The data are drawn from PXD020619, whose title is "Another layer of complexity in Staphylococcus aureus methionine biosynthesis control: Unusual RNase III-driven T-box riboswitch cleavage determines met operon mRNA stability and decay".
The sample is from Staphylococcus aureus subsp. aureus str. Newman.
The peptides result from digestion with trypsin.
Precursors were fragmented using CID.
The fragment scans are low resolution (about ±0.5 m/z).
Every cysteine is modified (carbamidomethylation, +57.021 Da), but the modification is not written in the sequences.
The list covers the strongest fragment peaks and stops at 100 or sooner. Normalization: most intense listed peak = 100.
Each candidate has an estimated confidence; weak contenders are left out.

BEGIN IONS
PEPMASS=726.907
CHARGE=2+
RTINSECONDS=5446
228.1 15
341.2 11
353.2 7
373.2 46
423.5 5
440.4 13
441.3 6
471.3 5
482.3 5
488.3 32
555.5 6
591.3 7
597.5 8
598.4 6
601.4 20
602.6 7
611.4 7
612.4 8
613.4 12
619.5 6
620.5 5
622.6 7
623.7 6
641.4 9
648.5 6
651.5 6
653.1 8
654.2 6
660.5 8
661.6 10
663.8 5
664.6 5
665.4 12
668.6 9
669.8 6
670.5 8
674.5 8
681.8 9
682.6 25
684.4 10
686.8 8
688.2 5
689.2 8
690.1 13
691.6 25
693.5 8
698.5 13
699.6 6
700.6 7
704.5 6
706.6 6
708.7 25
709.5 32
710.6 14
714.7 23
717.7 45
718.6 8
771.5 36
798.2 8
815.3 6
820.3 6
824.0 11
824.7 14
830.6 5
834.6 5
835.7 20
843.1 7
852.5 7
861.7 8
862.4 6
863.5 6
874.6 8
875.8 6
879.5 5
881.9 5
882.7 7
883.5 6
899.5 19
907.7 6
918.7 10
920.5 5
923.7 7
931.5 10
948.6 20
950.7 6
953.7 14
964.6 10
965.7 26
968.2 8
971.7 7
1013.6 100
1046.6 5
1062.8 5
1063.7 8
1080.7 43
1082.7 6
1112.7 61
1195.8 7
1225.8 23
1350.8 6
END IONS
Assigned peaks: 228.1: b2, 341.2: b3, 373.2: y3, 423.5: b4-NH3, 440.4: b4, 471.3: y4-NH3, 488.3: y4, 601.4: y5, 602.6: y5 iso1, 613.4: y11 2+, 661.6: y12-H2O 2+, 665.4: b6-NH3, 682.6: b6, 714.7: y6, 717.7: precursor-H2O 2+, 771.5: y7, 834.6: b8-H2O, 835.7: b8-NH3, 852.5: b8, 899.5: y8, 948.6: b9-NH3, 965.7: b9, 1013.6: y9, 1063.7: b10-NH3, 1080.7: b10, 1112.7: y10, 1225.8: y11
Hits:
* LNIVNQGLLDPEK: 99%
Formula: C64H109N17O21; Calculated mass: 1451.7984 Da; Explained intensity: 52%; Bonds covered: 9 of 12; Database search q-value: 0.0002; From protein: UPF0435 protein SAV1880 (SAV1880, Q99T01); Species: Staphylococcus aureus; Precursor neutral mass: 1451.799 Da